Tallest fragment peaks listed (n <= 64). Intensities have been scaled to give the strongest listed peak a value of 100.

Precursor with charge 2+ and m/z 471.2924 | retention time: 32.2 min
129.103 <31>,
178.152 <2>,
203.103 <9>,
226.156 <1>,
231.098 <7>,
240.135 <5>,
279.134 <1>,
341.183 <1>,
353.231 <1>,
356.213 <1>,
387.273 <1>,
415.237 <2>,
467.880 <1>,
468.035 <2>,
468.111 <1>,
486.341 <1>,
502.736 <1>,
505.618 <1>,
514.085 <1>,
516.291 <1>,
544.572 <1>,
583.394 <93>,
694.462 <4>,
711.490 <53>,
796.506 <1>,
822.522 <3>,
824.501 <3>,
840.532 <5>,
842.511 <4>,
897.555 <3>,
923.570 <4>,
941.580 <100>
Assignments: 387.273 [y3+ +RIV], 486.341 [y4+ +V], 583.394 [y5+ +P], 711.490 [y6+ +K], 840.532 [y7+ +E], 231.098 [b2+ +TE], 356.213 [b6++], 824.501 [b7+ +I], 694.462 [y6-NH3+], 822.522 [y7-H2O+], 341.183 [b3-H2O+], 203.103 [a2+], 796.506 [a7+], 941.580 [precursor+], 226.156 [internal KP], 353.231 [internal PVR]
Sequence: TEKPVRIV
Estimated probability: 99%
Theoretical neutral mass: 940.5706 Da
Mass error: -0.3 ppm
Share of listed intensity explained: 82%
Bonds covered: 7 of 7
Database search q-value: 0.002
Organism: Homo sapiens
Residues whose order the peaks leave open: none

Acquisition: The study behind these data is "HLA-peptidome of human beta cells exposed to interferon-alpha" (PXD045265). Source species: Homo sapiens. HLA-I immunoprecipitation with W6/32 antibody, peptides eluted in 10% acetic acid, fractionated by RP-HPLC (odd/even pools), analysed on Ultimate 3000 RSLCnano with Fusion Lumos, C18 column, DDA, label-free. The peptides under study were measured in the absence of a protease digestion step.